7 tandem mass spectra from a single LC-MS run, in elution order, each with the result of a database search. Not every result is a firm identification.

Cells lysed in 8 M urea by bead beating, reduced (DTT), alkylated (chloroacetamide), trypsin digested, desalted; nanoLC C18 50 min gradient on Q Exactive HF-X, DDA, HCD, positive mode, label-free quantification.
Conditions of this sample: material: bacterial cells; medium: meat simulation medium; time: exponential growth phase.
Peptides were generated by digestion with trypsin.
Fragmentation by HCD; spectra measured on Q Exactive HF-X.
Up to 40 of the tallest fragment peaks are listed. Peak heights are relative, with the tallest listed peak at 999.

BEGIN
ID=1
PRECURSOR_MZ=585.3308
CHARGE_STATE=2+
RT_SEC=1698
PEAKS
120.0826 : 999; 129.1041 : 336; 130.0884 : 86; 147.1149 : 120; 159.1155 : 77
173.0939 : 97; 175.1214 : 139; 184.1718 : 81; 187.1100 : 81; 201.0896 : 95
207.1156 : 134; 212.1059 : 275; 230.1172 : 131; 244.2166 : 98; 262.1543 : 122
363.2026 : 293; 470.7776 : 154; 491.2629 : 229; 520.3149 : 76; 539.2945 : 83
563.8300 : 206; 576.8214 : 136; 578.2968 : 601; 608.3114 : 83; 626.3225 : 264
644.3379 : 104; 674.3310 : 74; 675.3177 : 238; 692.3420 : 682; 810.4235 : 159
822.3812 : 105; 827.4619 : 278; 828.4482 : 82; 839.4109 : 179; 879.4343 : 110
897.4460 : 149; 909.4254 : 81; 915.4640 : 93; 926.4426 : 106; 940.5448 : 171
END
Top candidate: (carb)-SVIGRPQNQK
Estimated confidence: doubtful
Peak annotations:
mz,ion
129.1041,y1-H2O
827.4619,y7
212.1059,b2-H2O
940.5448,y8
470.7776,y8^2+
576.8214,prec-NH3^2+
230.1172,b2
147.1149,y1
130.0884,y1-NH3
520.3149,y9^2+

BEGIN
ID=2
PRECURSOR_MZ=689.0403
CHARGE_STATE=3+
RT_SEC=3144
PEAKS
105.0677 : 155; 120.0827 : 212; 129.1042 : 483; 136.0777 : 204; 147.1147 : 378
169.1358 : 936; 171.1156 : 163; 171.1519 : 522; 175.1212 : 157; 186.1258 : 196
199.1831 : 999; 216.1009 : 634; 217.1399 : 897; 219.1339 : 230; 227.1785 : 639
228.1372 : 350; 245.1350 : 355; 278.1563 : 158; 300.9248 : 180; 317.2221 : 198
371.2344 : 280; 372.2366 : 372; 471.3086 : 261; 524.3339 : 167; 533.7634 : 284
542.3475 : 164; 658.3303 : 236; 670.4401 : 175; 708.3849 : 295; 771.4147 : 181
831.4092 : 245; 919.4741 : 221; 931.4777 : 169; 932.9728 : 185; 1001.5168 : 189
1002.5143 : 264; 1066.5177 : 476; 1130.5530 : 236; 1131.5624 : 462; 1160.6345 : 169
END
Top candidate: LLIGKPDM(ox)IPC(cam)TPYGIMK at M+2
Estimated confidence: fairly confident
Modified residues: oxidation on M8 and carbamidomethylation on C11; Formula: C93H155N21O25S3; Protein: Bifunctional protein FolD (folD, A0A2R8A1L9)
Peak annotations:
mz,ion
199.1831,a2
227.1785,b2
129.1042,y1-H2O
1066.5177,y9
147.1147,y1
708.3849,y6
533.7634,y9^2+
136.0777,Y immonium
278.1563,y2

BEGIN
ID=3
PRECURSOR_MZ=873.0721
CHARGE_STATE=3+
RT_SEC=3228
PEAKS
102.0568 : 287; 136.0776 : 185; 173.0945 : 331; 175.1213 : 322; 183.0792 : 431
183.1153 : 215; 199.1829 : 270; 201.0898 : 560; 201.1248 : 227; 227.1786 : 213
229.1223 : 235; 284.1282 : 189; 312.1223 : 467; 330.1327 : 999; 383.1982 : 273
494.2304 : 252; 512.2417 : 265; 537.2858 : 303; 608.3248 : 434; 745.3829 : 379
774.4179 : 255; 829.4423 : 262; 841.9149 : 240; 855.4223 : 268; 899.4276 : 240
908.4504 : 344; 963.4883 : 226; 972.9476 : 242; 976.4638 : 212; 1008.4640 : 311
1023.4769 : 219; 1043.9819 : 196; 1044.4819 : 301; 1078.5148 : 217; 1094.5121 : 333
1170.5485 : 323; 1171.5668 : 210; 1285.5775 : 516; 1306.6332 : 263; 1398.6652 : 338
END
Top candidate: EAEVTAAM(ox)DGNLLDFDYHATNFR at M+1
Estimated confidence: confident
Modified residues: oxidation on M8; Formula: C113H166N30O40S; Protein: Carbonic anhydrase (CKN69_10070, A0A5F0MC19)
Peak annotations:
mz,ion
330.1327,b3
201.0898,b2
1285.5775,y10
312.1223,b3-H2O
608.3248,y5
183.0792,b2-H2O
745.3829,y6
908.4504,y7
1398.6652,y11
1094.5121,y19^2+
173.0945,a2
1170.5485,y9
175.1213,y1
1008.4640,y17^2+
537.2858,y4
1044.4819,y18^2+ 13C
102.0568,a1
199.1829,int(LL-CO)
512.2417,y8^2+
972.9476,y16^2+
841.9149,y14^2+
899.4276,y15^2+
229.1223,int(EV)
201.1248,int(VT)
1023.4769,y8
183.1153,int(VT-H2O)
227.1786,int(LL)
976.4638,y17-CH4SO^2+
1043.9819,y18^2+
136.0776,Y immonium

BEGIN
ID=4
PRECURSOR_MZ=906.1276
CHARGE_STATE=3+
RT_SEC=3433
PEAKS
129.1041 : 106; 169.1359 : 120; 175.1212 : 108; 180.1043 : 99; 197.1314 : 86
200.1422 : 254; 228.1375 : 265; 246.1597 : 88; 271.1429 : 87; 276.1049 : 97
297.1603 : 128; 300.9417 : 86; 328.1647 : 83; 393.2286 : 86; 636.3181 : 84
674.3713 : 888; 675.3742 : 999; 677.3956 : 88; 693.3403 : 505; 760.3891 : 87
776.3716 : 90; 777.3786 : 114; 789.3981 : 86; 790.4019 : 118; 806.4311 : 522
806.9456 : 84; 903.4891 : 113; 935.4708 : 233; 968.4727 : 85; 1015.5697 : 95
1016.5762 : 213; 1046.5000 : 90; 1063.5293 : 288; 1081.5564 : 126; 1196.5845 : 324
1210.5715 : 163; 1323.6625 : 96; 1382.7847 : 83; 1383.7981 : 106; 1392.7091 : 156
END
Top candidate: VDNFLNHQIDPVLM(ox)QEIGNEFAR at M+1
Estimated confidence: confident
Modified residues: oxidation on M14; Formula: C119H183N33O38S; Protein: Xanthine phosphoribosyltransferase (xpt, A0A7Z8G5F6)
Peak annotations:
mz,ion
806.4311,y7
693.3403,y6
1196.5845,b10
1063.5293,y9
228.1375,int(LN)
200.1422,int(LN-CO)
935.4708,y8
1210.5715,y10
1392.7091,b12
1081.5564,b9
169.1359,int(PV-CO)
790.4019,y7-NH3 13C
175.1212,y1
276.1049,int(M(ox)Q)
1323.6625,y11
1046.5000,y9-NH3
246.1597,y2
760.3891,y13^2+
789.3981,y7-NH3
197.1314,int(PV)
393.2286,y3
968.4727,b8
636.3181,y5

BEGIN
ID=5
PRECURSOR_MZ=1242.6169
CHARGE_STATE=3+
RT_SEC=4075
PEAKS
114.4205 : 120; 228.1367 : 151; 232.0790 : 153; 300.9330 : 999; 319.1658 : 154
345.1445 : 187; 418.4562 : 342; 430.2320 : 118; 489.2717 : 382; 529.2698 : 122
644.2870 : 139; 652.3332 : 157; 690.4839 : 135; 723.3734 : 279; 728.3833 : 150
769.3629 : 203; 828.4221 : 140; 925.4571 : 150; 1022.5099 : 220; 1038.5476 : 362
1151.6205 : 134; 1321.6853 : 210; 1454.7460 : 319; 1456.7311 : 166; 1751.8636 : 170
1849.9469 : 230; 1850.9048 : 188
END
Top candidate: NTYGTGC(cam)FILMNTGEEAINSDNGLITTIAYGIDGK at M+2
Estimated confidence: tentative
Alternatives: NTYGTGC(cam)FILMNTGEEAINSDN(deam)GLITTIAYGIDGK at M+1 - doubtful
Peak annotations for the first candidate:
mz,ion
489.2717,y5
1038.5476,y10
723.3734,y7
1751.8636,y17
652.3332,y6
319.1658,y3
1151.6205,y11

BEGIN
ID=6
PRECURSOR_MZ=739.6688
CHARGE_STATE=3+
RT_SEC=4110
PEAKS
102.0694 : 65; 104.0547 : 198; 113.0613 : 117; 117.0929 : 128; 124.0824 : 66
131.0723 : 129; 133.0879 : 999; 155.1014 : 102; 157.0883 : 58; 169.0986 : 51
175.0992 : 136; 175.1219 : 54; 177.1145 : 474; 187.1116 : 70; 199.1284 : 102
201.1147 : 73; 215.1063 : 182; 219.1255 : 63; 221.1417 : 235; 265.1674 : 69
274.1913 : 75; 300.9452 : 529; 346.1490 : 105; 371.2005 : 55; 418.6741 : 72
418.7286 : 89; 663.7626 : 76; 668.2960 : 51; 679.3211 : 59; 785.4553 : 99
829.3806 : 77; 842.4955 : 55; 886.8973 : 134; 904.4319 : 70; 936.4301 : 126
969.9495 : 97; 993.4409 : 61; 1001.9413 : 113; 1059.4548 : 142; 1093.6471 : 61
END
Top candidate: VDMVDDEELLELVEM(ox)EVR with a calcium ion in place of two protons (+37.947 Da) (unlocalised)
Estimated confidence: tentative
Peak annotations:
mz,ion
104.0547,M immonium
215.1063,b2
886.8973,y14^2+
936.4301,y15^2+
346.1490,b3
829.3806,y13^2+
274.1913,y2
904.4319,y15-CH4SO^2+
187.1116,a2
993.4409,y16-NH3^2+
679.3211,y5
175.1219,y1

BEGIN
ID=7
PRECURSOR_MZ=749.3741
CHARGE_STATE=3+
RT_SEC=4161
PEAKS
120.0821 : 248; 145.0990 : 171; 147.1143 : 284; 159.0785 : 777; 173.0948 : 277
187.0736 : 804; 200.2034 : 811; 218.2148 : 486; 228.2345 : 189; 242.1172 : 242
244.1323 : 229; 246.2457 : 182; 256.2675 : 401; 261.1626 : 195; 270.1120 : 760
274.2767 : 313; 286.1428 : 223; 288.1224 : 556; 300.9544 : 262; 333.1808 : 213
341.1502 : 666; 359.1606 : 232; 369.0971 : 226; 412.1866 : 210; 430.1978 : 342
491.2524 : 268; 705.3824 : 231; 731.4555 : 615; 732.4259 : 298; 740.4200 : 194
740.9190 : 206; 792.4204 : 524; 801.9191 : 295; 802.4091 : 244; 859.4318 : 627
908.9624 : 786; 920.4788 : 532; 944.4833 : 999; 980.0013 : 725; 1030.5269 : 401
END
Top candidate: DATAAVDAVFETIQSTLSAGEK, carrying a sodium ion in place of a proton (+21.982 Da) at an undetermined site
Estimated confidence: fairly confident
Protein: DNA-binding protein HU (CKN69_10455, A0A2R8A0F1)
Peak annotations:
mz,ion
944.4833,y18^2+
187.0736,b2
908.9624,y17^2+
159.0785,a2
270.1120,b3-H2O
980.0013,y19^2+
341.1502,b4-H2O
859.4318,y16^2+
288.1224,b3
920.4788,y9
792.4204,y8
1030.5269,y20^2+
430.1978,b5
801.9191,y15^2+
147.1143,y1
173.0948,int(AT)
491.2524,y5
120.0821,F immonium
359.1606,b4
705.3824,y7
244.1323,int(ATA)
286.1428,int(AVD)
333.1808,y3
412.1866,b5-H2O
145.0990,int(AT-CO)